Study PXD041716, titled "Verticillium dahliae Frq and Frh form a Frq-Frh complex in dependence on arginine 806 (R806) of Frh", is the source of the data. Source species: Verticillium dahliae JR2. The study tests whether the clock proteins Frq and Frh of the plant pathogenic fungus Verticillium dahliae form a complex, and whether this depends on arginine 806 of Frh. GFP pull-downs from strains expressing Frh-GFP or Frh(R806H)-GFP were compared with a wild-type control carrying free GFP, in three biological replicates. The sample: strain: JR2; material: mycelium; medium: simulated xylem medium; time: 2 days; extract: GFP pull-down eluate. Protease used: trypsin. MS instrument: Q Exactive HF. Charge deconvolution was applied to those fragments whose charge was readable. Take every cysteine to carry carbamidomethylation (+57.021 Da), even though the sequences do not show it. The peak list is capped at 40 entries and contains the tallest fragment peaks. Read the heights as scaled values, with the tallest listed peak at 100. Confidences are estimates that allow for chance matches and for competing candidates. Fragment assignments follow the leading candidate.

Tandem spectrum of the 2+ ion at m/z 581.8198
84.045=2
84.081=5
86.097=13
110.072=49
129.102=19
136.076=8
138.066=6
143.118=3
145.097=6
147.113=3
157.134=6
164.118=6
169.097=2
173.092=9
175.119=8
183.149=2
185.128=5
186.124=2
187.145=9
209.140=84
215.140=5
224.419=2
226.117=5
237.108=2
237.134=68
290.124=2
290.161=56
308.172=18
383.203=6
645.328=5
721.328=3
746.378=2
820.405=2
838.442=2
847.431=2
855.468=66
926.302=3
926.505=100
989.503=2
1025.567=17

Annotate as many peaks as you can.
immonium Q-17 84.045, immonium L/I 86.097, immonium H 110.072, internal-AP 169.097, y1 175.119, a2 209.140, internal-PQ 226.117, b2 237.134, b3-18 290.161, b3 308.172, y3-17 383.203, y6 645.328, y8-17 838.442, y8 855.468, y9 926.505, y10 1025.567

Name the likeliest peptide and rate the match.
HVAPISGTPQR (prob. 0.99)

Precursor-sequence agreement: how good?
Computed m/z 581.8200, giving -0.4 ppm error.